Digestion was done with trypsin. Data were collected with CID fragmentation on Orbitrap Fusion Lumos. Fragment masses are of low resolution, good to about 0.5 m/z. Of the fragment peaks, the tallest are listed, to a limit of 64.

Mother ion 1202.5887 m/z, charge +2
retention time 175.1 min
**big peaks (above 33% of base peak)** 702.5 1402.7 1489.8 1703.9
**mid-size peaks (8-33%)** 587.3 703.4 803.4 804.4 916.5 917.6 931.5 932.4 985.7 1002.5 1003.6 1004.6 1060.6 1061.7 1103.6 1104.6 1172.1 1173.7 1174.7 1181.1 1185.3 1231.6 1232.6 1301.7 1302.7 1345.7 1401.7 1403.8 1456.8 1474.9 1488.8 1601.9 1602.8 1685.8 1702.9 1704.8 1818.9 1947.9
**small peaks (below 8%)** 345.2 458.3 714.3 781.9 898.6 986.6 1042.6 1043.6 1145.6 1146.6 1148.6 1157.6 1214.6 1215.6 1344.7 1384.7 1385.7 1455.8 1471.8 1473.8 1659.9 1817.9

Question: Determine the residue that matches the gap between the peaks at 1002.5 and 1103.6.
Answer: The step is 101.1; threonine (T) has residue mass 101.0 and matches it.

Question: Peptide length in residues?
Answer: 20 residues in total.

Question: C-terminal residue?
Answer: Arginine (R)

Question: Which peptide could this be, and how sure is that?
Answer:
- (+229.16)-DIEDTLSGIQTAGC(+57.02)GSTFFR - almost certain, 99%

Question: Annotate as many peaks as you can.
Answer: 702.5: b4, 1402.7: b11, 1702.9: y16, 1003.6: b7, 1488.8: y14, 703.4: b4 isotope, 1231.6: y11, 1401.7: y13, 1173.7: b9, 931.5: y8, 916.5: b6, 1301.7: b10, 803.4: b5, 1302.7: b10 isotope, 1103.6: y10, 587.3: b3, 1002.5: y9, 1060.6: b8, 1004.6: b7 isotope, 932.4: y8 isotope, 1403.8: b11 isotope, 1456.8: b12-NH3, 1061.7: b8 isotope, 804.4: b5 isotope, 1685.8: y16-NH3, 985.7: b7-H2O, 1601.9: y15, 898.6: b6-H2O, 1385.7: b11-NH3, 458.3: b2, 1473.8: b12, 1214.6: y11-NH3, 714.3: y6, 1042.6: b8-H2O, 345.2: b1, 1145.6: a9, 1344.7: y12, 1455.8: b12-H2O, 1215.6: y11-NH3 isotope, 1471.8: y14-NH3

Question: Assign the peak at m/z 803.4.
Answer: It is b5 at m/z 803.4: the first 5 residues (DIEDT), charge 1+.

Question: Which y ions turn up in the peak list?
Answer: y6, y8, y9, y10, y11, y12, y13, y14, y15 and y16.

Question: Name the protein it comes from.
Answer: Calcium uptake protein 2, mitochondrial (MICU2, Q8IYU8), residues 131 to 150.

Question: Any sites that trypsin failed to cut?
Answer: None present.